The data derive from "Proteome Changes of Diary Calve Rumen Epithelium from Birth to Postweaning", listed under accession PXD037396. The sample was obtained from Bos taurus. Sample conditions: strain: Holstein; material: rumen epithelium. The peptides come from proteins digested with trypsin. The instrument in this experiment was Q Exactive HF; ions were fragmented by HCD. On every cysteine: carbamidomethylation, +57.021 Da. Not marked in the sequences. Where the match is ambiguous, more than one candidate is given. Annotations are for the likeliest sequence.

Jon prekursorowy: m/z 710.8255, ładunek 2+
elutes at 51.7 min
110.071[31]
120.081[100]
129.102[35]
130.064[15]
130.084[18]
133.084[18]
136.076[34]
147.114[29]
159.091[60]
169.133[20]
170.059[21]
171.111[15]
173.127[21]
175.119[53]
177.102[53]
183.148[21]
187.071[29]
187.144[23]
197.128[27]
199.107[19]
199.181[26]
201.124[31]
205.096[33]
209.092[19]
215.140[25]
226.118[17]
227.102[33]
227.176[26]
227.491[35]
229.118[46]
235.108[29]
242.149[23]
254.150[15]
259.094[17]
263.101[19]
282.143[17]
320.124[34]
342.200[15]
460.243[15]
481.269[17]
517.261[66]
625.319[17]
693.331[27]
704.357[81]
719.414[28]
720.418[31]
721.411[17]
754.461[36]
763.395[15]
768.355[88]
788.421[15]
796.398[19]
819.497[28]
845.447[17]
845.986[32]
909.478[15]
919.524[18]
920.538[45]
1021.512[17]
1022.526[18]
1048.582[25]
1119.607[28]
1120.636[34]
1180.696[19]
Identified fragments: 147.11 -> y1 | 768.36 -> y6 | 205.10 -> b2 | 320.12 -> b3 | 129.10 -> y1-H2O | 130.08 -> y1-NH3 | 460.24 -> y4-CH4SO | 704.36 -> y6-CH4SO | 177.10 -> a2 | 120.08 -> imm. F
Match: GFDFSVPFTEM[Oxidation]K [highly likely]
PTMs: oxidation on M11
Formula: C66H93N13O20S
Calculated mass: 1419.6381 Da
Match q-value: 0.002
Observed mass: 1419.636 Da